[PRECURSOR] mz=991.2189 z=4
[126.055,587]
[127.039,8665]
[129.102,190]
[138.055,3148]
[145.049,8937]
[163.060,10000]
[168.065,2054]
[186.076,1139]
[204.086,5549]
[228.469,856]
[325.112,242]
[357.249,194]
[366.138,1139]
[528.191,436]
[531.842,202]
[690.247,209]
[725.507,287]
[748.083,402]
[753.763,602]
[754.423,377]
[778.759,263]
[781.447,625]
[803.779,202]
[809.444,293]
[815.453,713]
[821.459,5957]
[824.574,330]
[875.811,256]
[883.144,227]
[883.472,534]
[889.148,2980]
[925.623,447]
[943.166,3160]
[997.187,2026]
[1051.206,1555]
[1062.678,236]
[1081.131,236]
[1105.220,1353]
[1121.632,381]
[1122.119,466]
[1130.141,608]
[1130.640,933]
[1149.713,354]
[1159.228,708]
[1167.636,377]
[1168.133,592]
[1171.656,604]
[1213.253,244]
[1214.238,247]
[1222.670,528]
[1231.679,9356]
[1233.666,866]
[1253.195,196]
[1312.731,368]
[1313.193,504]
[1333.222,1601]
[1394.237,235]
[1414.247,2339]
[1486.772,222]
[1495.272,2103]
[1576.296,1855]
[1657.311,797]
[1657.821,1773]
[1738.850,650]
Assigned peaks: 357.25 y3 +PLK, 725.51 y6 +VLR, 824.57 y7 +V, 925.62 y8 +T, 1062.68 y9 +H, 531.84 y9^2+, 1149.71 y10 +S, 129.10 y1-H2O, 138.06 HexNAc fragment, 168.07 HexNAc-2H2O, 186.08 HexNAc-H2O, 204.09 HexNAc, 366.14 HexHexNAc, 528.19 Hex2HexNAc, 753.76 Y0^3+, 821.46 Y1^3+, 889.15 Y2^3+, 943.17 Y3^3+, 997.19 Y4^3+, 1051.21 Y5^3+, 1130.14 Y0^2+, 1231.68 Y1^2+, 1333.22 Y2^2+, 1414.25 Y3^2+, 1495.27 Y4^2+, 1576.30 Y5^2+, 1130.64 Y0^2+ iso1
Top candidate: WDRIAPASN[Glycan:HexNAc2Hex8]VSHTVVLRPLK (confidence 0.90)
Elemental formula: C166H273N33O77; Matched intensity: 53%; Protein match: Translocon-associated protein subunit beta (SSR2, P43308); Residues the ladder does not order: W1-V10, V15-R17, P18-K20

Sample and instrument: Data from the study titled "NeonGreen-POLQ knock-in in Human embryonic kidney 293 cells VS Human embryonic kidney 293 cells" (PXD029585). Taxon: Homo sapiens. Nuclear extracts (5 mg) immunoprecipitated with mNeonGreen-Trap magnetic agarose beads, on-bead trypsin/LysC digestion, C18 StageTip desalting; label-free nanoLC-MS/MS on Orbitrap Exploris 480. Sample details: strain: HEK-293T; material: nuclear extract; extract: mNeonGreen-Trap immunoprecipitation. Digestion of the proteins employed trypsin. Instrument = Orbitrap Exploris 480; fragmentation = HCD.